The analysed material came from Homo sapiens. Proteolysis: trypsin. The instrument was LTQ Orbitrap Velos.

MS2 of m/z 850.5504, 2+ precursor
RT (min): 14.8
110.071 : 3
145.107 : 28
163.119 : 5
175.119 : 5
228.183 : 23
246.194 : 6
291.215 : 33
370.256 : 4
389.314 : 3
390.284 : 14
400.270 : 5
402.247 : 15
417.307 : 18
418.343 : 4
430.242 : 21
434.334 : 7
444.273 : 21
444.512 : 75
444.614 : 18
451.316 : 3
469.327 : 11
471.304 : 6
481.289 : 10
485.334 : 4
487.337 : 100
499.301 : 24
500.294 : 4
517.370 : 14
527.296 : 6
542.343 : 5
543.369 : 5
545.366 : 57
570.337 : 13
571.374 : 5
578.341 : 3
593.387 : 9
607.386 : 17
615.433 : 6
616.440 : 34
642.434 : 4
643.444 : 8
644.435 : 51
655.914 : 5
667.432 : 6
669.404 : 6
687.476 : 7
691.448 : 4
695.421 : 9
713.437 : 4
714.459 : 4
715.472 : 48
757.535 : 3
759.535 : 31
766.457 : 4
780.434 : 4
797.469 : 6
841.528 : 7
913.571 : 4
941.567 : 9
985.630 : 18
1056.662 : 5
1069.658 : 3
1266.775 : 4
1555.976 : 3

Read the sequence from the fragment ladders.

The precursor sits at m/z 850.5504 with charge 2+, so the neutral mass is 1699.086 Da.

The y-ion series, read from the C-terminus, with a start of 19.018 (water plus a proton):
y1 291.215: +272.197 = K(+144.10)
y2 390.284: +99.069 = V
y3 487.337: +97.053 = P
y4 759.535: +272.198 = K(+144.10)
y6 985.630: +226.095 = maybe E + P; order not shown
y7 1056.662: +71.032 = A
The gap from the last y ion to the whole peptide (MH+) is 643.43, which corresponds to an unassigned stretch

Take a proton (1.007) as the start and read the b series from the N-terminus:
b1 417.307: +416.300 = K(+144.10) with the terminal +144.10
b2 545.366: +128.059 = Q
b3 644.435: +99.069 = V
b4 715.472: +71.037 = A
b6 941.567: +226.095 = maybe E + P; order not shown

Putting the steps together: [+144.1021]-K[+144.1021]QVA{226.095}K[+144.1021]PVK[+144.1021]. This is not a full sequence.

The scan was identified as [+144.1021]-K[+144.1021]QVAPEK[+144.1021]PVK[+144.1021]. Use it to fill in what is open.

PE accounts for the 226.095 gap (calc. 226.095).
Calculated mass 1699.084 Da; observed 1699.086 Da.

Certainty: 0.99
Peak identities: 291.215 y1+ | 390.284 y2+ | 487.337 y3+ | 759.535 y4+ | 985.630 y6+ | 1056.662 y7+ | 417.307 b1+ | 545.366 b2+ | 644.435 b3+ | 715.472 b4+ | 941.567 b6+ | 607.386 b7++ | 655.914 b8++ | 469.327 y3-H2O+ | 1266.775 y9-NH3+ | 389.314 a1+ | 517.370 a2+ | 616.440 a3+ | 687.476 a4+ | 913.571 a6+ | 370.256 int(K[+144.1021]P) | 402.247 int(EK[+144.1021]) | 481.289 int(PEK[+144.1021]-H2O) | 499.301 int(PEK[+144.1021]) | 570.337 int(APEK[+144.1021]) | 695.421 int(PEK[+144.1021]PV) | 145.107 tag ion